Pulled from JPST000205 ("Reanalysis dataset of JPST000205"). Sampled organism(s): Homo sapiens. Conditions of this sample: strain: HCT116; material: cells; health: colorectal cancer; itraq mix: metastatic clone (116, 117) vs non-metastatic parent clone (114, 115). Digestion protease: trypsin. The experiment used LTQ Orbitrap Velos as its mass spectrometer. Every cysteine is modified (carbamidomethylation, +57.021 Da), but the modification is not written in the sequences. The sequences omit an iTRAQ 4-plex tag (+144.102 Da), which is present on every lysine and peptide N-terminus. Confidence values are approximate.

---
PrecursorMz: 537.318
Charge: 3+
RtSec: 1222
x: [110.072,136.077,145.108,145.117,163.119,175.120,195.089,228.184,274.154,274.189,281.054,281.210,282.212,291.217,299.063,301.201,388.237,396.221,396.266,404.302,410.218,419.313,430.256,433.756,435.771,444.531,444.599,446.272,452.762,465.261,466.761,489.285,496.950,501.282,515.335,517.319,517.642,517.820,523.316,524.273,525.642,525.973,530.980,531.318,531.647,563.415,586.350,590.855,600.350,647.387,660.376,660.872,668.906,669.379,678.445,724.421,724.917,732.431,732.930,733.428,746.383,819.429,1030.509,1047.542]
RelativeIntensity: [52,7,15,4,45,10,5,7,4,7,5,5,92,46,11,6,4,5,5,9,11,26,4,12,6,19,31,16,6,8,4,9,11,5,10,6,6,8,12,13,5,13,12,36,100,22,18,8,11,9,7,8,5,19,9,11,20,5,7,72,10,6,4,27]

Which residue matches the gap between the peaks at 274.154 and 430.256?
Gap: 156.102 | Match: arginine (R) | Residue mass: 156.101

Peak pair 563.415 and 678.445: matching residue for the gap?
Difference 115.030, in line with aspartate (D) (residue mass 115.027).

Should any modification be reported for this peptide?
No reportable modification.

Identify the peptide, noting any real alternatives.
ERFQNLDKK
Estimated confidence: very strong
Other possibilities: none

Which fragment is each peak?
274.154: b1
274.189: y1-NH3
282.212: y2++
291.217: y1
388.237: internal DK
396.266: y4++
410.218: b5++
430.256: b2
446.272: y8+++
466.761: b6++
517.319: y6++
524.273: b7++
531.318: p-H2O+++
531.647: p-NH3+++
563.415: y2
590.855: y7++
660.376: b8++
660.872: b8++ iso1
668.906: y8++
678.445: y3
819.429: b5
1030.509: b7-NH3
1047.542: b7